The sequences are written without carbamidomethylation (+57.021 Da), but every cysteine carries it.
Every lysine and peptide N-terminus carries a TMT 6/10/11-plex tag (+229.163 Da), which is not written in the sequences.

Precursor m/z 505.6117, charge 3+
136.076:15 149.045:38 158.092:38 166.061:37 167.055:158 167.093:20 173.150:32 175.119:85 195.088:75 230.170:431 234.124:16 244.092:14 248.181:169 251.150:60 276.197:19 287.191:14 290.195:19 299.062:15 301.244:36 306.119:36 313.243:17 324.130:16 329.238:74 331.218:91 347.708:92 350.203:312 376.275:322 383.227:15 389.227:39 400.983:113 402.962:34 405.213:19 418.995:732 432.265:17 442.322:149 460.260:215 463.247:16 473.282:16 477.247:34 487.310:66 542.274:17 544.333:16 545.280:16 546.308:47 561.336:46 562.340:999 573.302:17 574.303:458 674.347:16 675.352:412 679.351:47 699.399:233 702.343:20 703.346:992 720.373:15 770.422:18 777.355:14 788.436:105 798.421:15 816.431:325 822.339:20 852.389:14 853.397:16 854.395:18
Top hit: TENELHGEK
Reliability: secure, 99%
PTMs: only the fixed ones
Molecular formula: C59[13C]8H109N15[15N]2O22
Monoisotopic mass: 1513.8142 Da
Intensity explained: 70%
Backbone bonds with an ion: 7 of 8
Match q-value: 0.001
Protein's organism: Homo sapiens
Neutral mass: 1513.813 Da
Stretches of unproven order: G7-E8
Ions assigned: 376.275 = y1, 562.340 = y3, 699.399 = y4, 350.203 = y4++, 331.218 = b1, 460.260 = b2, 574.303 = b3, 703.346 = b4, 816.431 = b5, 477.247 = b6++, 487.310 = y2-H2O, 544.333 = y3-H2O, 798.421 = b5-H2O, 432.265 = a2, 546.308 = a3, 675.352 = a4, 788.436 = a5, 167.093 = int(HG-CO), 195.088 = int(HG), 244.092 = int(EN), 251.150 = int(LH), 306.119 = int(HGE-H2O), 324.130 = int(HGE), 230.170 = tag ion

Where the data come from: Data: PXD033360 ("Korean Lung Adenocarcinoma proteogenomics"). Organism: Homo sapiens. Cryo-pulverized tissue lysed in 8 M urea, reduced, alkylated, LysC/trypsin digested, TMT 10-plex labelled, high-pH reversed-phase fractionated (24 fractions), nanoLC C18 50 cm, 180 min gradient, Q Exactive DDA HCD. Sample conditions: material: lung tissue; clinical group: never-smoker lung adenocarcinoma without EGFR or ALK alteration; extract: tryptic peptides, high-pH reversed-phase fraction, global proteome; fraction: 14. The proteins underwent trypsin digestion. Fragmentation by HCD; spectra measured on Q Exactive.